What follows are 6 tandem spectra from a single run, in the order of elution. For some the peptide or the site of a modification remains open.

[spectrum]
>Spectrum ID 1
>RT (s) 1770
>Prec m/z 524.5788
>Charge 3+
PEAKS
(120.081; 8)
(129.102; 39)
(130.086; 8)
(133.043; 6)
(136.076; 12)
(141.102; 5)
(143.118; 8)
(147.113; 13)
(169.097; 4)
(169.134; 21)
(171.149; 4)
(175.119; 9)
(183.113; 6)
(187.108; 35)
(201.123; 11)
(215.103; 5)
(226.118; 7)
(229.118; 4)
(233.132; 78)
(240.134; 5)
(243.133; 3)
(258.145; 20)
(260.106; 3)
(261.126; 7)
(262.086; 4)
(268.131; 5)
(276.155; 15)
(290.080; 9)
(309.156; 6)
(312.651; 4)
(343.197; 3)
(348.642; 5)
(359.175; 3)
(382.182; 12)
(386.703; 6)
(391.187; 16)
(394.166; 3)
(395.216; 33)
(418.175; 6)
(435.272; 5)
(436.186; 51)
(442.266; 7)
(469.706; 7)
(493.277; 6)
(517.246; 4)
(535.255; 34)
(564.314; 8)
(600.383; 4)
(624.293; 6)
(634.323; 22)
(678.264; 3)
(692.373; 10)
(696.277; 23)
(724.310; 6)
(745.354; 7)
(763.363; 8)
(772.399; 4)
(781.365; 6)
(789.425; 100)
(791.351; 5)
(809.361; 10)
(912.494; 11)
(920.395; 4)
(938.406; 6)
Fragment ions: y1 +K = 147.113; y2 +E = 276.155; y3 +C(cam) = 436.186; y4 +V = 535.255; y4 2+ = 268.131; y5 +V = 634.323; y6 +E = 763.363; y6 2+ = 382.182; b2 +DV = 215.103; b3 +K = 343.197; b4 +V = 442.266; b6 +D(al)D = 696.277; b6 2+ = 348.642; b7 +I = 809.361; b8 +E = 938.406; b8 2+ = 469.706; y1-H2O = 129.102; y1-NH3 = 130.086; y2-H2O = 258.145; y3-H2O = 418.175; y4-H2O = 517.246; y6-H2O = 745.354; b6-H2O = 678.264; b7-H2O = 791.351; b8-H2O = 920.395; a2 = 187.108; a7 = 781.365; int(VVC(cam)) = 359.175; immonium C(cam) = 133.043
Proposed sequence: DVKVDDIEVVC(cam)EK with an aluminium ion in place of three protons (+23.958 Da); the site is not settled
Match probability: 90%
Runners-up: none
Taxon: Acetivibrio thermocellus

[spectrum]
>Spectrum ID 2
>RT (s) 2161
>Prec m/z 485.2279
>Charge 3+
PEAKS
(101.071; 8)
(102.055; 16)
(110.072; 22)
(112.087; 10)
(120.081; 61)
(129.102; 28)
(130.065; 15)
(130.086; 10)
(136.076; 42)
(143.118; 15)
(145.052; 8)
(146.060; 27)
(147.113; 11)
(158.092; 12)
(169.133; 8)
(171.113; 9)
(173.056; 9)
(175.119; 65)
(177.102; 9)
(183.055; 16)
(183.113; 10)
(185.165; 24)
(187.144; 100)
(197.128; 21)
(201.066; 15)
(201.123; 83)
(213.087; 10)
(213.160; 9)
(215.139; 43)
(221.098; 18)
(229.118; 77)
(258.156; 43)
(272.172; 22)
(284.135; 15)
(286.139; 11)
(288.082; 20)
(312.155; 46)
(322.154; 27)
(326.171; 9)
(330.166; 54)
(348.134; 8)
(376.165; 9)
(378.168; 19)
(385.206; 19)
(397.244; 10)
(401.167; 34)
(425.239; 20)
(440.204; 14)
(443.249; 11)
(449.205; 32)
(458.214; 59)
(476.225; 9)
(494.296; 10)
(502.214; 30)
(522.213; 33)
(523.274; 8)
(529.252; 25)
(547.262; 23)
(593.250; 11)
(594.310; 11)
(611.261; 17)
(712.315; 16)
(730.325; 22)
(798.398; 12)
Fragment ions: y1 +R = 175.119; y2 +M(ox) = 322.154; y4 +AW(diox) = 611.261; b2 +VE = 229.118; b3 +T = 330.166; b4 +I = 443.249; b7 +GDD = 730.325; y1-NH3 = 158.092; y2-CH4SO = 258.156; y3-CH4SO = 476.225; y3-H2O = 522.213; y4-CH4SO = 547.262; y4-H2O = 593.250; b3-H2O = 312.155; b4-H2O = 425.239; b7-H2O = 712.315; a2 = 201.123; int(IGD) = 286.139; int(GDD) = 288.082; int(IGDD) = 401.167; immonium E = 102.055; immonium R-NH3 = 112.087
Proposed sequence: VETIGDDIAW(diox)M(ox)R
Match probability: 90%
Runners-up: none
Elemental formula: C61H96N16O23S
Taxon: Acetivibrio thermocellus

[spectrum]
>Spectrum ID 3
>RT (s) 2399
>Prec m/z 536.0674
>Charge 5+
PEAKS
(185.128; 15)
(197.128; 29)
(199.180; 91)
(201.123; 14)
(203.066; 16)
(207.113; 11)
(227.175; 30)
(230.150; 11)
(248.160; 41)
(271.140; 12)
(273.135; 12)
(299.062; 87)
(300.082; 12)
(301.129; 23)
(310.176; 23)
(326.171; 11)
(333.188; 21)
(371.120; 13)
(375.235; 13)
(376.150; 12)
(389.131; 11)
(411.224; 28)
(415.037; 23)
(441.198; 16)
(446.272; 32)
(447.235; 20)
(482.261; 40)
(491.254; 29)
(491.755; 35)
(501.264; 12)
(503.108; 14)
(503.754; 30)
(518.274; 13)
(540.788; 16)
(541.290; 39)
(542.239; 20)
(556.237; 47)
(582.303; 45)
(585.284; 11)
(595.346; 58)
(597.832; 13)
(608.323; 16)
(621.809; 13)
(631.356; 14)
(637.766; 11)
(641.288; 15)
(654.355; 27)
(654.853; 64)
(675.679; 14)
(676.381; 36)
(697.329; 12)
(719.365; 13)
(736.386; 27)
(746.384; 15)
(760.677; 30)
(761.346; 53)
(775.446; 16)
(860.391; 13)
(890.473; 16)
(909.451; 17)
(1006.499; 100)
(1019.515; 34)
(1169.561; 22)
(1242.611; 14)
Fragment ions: y2 +YK = 310.176; y3 +H = 447.235; y4 +A = 518.274; y5 +L = 631.356; y6 +D = 746.384; y7 +Y = 909.451; y8 +P = 1006.499; y8 2+ = 503.754; y9 +Y = 1169.561; y9 2+ = 585.284; y19 3+ = 760.677; b2 +IL = 227.175; a2 = 199.180; int(PYD) = 376.150; int(DDSA) = 389.131; int(PYDLAH) = 697.329
Proposed sequence: ILGLDDSALKNN(deam)N(deam)HYPYDLAHYK
Match probability: 20%
Runners-up: ILGLDDSALKN(deam)NN(deam)HYPYDLAHYK, 15%; ILGLDDSALKN(deam)N(deam)NHYPYDLAHYK, 15%; ILGLDDSALKDNNHYPYDLAHYK picked at isotope +1, 15%

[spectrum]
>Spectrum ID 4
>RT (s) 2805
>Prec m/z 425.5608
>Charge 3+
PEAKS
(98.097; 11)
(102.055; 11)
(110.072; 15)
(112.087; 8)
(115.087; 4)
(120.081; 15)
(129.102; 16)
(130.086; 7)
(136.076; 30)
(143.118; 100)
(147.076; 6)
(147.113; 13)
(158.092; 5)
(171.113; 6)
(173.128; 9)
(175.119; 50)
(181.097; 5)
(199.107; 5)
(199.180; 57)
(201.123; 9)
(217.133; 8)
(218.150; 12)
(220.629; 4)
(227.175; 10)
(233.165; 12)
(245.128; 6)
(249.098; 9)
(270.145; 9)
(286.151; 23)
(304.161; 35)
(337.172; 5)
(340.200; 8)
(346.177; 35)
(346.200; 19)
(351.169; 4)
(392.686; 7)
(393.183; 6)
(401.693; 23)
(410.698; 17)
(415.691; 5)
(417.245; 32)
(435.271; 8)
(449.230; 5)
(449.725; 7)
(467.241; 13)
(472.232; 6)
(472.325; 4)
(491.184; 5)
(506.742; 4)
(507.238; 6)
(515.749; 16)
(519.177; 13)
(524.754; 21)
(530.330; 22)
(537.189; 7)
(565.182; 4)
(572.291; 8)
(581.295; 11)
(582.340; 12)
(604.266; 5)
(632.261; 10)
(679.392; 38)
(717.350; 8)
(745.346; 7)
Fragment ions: y1 +R = 175.119; y2 +E = 304.161; y3 +L = 417.245; y4 +L = 530.330; y6 2+ +E(al)H = 410.698; y7 2+ +I = 467.241; y8 2+ +D = 524.754; y9 2+ +L = 581.295; b2 +IL = 227.175; b6 = 745.346; y1-NH3 = 158.092; y2-H2O = 286.151; y6-H2O 2+ = 401.693; y8-H2O 2+ = 515.749; y9-H2O 2+ = 572.291; a2 = 199.180; a6 = 717.350; int(DIE(al)H) = 519.177; immonium E = 102.055; immonium H = 110.072; immonium R-NH3 = 112.087
Proposed sequence: ILDIEHLLER plus an aluminium ion in place of three protons (+23.958 Da), site not determined
Match probability: 90%
Runners-up: none
Taxon: Acetivibrio thermocellus

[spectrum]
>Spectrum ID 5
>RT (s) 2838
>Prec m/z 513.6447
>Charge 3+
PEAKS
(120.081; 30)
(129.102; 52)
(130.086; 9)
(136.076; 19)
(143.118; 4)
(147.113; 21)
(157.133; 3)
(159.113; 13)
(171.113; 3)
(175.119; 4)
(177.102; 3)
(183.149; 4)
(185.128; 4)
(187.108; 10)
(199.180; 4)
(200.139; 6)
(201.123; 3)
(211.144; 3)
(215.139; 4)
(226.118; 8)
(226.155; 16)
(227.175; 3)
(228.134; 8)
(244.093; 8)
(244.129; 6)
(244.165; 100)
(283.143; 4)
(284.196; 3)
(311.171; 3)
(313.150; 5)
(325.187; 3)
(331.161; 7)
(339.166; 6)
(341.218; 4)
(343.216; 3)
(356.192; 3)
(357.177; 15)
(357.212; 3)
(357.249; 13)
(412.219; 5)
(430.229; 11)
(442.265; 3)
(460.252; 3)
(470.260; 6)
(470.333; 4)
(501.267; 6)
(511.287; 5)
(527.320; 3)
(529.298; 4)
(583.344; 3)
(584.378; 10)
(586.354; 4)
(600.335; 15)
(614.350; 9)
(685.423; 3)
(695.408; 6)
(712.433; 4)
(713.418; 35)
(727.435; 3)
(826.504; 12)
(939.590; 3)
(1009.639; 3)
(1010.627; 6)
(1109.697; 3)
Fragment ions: y1 +K = 147.113; y2 +P = 244.165; y3 +L = 357.249; y4 +L = 470.333; y5 +N = 584.378; y8 +LLQ(deam) = 939.590; y9 +A = 1010.627; y10 +V = 1109.697; b2 +VS = 187.108; b4 +DK = 430.229; b5 +V = 529.298; b6 +A = 600.335; b7 +L = 713.418; b7 2+ = 357.212; b8 +L = 826.504; y1-H2O = 129.102; y1-NH3 = 130.086; y2-H2O = 226.155; b4-H2O = 412.219; b5-H2O = 511.287; b7-H2O = 695.408; a2 = 159.113; a7 = 685.423; int(VA-CO) = 143.118; int(AL-CO) = 157.133; int(VA) = 171.113; int(LP-CO) = 183.149; int(AL) = 185.128; int(LL-CO) = 199.180; int(NL-CO) = 200.139; int(LP) = 211.144; int(LL) = 227.175; int(NL) = 228.134; int(Q(deam)N) = 244.093; int(DK) = 244.129; int(VAL) = 284.196; int(SDK-H2O) = 313.150; int(SDK) = 331.161; int(NLL) = 341.218; int(LQ(deam)N) = 357.177; int(LLQ(deam)N) = 470.260
Proposed sequence: VSDKVALLQ(deam)NLLPK
Match probability: 90%
Runners-up: none
Elemental formula: C70H123N17O21
Taxon: Coprothermobacter proteolyticus

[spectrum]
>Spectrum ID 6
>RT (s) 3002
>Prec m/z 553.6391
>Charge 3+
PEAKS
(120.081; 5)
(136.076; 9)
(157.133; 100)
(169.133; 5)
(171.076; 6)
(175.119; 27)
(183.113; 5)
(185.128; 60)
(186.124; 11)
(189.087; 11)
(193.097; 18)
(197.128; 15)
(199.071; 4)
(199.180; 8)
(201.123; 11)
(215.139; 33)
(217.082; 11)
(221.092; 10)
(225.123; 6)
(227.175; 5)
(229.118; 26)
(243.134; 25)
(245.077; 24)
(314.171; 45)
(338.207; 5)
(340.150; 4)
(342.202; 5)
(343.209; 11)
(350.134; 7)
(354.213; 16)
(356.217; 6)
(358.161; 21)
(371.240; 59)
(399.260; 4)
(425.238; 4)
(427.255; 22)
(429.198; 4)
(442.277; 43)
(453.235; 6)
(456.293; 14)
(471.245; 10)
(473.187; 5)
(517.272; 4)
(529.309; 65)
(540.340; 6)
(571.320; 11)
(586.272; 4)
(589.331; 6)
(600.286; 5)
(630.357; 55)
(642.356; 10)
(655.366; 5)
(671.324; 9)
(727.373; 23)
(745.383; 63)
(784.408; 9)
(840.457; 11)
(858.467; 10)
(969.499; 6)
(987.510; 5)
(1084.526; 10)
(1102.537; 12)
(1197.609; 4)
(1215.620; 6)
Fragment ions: y1 +R = 175.119; y3 +PA = 343.209; y4 +I = 456.293; y5 +D = 571.320; y6 +A = 642.356; b2 +GY = 221.092; b3 +E = 350.134; a2 = 193.097; immonium Y = 136.076
Proposed sequence: GYEVVGIANLADIPAR picked at isotope +1
Match probability: 85%
Runners-up: none
Elemental formula: C74H120N20O23
Taxon: Methanothermobacter thermautotrophicus

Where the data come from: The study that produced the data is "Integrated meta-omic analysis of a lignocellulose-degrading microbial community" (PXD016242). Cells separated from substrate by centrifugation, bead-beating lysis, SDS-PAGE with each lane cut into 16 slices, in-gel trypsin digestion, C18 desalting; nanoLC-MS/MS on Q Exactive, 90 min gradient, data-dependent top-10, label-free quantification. Experimental condition: organism: SEM1b microbial consortium (Ruminiclostridium thermocellum, Coprothermobacter proteolyticus, Methanothermobacter thermautotrophicus and others); material: cells from culture; medium: spruce cellulose medium; time: 23 h. The enzyme used for digestion was trypsin. The mass spectrometer used was Q Exactive, with HCD as the fragmentation method.